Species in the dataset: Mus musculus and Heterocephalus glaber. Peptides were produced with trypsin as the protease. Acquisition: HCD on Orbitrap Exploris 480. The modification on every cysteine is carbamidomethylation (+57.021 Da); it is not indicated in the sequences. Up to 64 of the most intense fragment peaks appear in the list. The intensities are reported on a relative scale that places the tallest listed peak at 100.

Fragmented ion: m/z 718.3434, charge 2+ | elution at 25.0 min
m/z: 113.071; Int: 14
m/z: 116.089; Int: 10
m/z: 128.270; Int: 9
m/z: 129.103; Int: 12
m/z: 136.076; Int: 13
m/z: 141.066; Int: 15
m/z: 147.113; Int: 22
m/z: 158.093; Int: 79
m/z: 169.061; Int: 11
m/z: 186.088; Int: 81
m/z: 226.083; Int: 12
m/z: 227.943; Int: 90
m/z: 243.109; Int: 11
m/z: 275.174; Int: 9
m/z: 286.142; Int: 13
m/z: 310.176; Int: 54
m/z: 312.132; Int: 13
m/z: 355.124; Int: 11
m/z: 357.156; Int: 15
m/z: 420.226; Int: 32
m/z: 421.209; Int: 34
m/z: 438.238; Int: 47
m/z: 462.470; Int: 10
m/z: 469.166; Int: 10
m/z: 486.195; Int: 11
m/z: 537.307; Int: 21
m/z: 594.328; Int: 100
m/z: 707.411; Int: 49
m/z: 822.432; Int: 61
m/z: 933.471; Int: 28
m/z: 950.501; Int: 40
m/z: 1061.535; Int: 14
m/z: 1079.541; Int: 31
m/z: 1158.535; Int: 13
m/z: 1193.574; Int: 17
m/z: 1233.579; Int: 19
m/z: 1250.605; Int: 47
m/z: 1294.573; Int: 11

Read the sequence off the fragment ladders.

The neutral mass is 1434.672 Da for the 2+ precursor at m/z 718.3434.

y series, reading in from the C-terminus, initial value water plus a proton (19.018):
y1 147.113: +128.095 = K
y2 310.176: +163.063 = Y
y3 438.238: +128.062 = Q
y4 537.307: +99.069 = V
y5 594.328: +57.021 = G
y6 707.411: +113.083 = L/I
y7 822.432: +115.021 = D
y8 950.501: +128.069 = Q
y9 1079.541: +129.040 = E
y10 1193.574: +114.033 = N
y11 1250.605: +57.031 = G
Remaining mass between the last y ion and MH+: 185.07 = a gap that fits A + N, or G + Q (order open)

b series, N-terminal residue first, counted from a proton (1.007):
b2 186.088: +185.081 = a gap that fits A + N, or G + Q (order open)
b3 243.109: +57.021 = G
b4 357.156: +114.047 = N
b5 486.195: +129.039 = E

Combined: [gap 185.081]GNEQDLGVQYK. These steps give only the mass of each gap. L stands for leucine or isoleucine, which have the same mass.

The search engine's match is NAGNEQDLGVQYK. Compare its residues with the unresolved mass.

Gap 185.081 -> NA (185.080)
The peptide's calculated mass is 1434.674 Da.

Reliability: 99%
Assignments: 129.103 = y1-H2O, 136.076 = Y immonium, 147.113 = y1, 158.093 = a2, 169.061 = b2-NH3, 186.088 = b2, 226.083 = b3-NH3, 243.109 = b3, 286.142 = int. DLG, 310.176 = y2, 357.156 = b4, 420.226 = y3-H2O, 421.209 = y3-NH3, 438.238 = y3, 469.166 = b5-NH3, 486.195 = b5, 537.307 = y4, 594.328 = y5, 707.411 = y6, 822.432 = y7, 933.471 = y8-NH3, 950.501 = y8, 1061.535 = y9-H2O, 1079.541 = y9, 1193.574 = y10, 1233.579 = y11-NH3, 1250.605 = y11